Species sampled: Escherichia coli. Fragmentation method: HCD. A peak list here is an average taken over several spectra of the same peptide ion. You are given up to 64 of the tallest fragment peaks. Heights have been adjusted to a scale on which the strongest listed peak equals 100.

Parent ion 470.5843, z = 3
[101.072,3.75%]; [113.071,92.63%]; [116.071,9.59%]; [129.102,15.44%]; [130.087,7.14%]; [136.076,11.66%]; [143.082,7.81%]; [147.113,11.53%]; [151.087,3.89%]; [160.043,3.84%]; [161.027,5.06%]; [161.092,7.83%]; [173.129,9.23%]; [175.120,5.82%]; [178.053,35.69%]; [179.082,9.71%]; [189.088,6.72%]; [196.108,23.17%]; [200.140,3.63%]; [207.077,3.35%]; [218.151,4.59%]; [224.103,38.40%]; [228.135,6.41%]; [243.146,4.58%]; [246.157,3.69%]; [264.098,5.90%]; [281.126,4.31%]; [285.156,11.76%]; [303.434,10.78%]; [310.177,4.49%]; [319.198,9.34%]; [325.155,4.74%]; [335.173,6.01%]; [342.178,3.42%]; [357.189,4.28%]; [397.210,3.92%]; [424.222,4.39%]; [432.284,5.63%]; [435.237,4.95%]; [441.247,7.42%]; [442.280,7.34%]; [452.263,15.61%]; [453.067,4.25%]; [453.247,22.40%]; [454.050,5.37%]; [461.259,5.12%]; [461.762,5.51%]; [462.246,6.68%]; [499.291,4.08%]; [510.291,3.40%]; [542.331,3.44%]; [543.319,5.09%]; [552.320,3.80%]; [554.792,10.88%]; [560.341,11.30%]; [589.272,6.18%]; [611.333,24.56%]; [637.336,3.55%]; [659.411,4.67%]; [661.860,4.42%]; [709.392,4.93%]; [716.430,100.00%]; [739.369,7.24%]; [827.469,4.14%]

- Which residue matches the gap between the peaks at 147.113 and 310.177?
  The gap amounts to 163.064; the matching residue is tyrosine (Y) at residue mass 163.063.

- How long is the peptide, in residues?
  Its length is 12 residues.

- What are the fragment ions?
  147.113: y1; 310.177: y2; 397.210: y3; 510.291: y4; 709.392: y6; 554.792: y9++; 611.333: y10++; 661.860: y11++; 189.088: b2; 129.102: y1-H2O; 130.087: y1-NH3; 285.156: b5-NH3++; 342.178: b6-H2O++; 161.092: a2; 101.072: imm(Q); 136.076: imm(Y)

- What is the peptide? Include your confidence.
  STIQRDAQLSYK [0.99]

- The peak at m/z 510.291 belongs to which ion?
  At m/z 510.291: y4, corresponding to the last 4 residues (LSYK), charge 1+.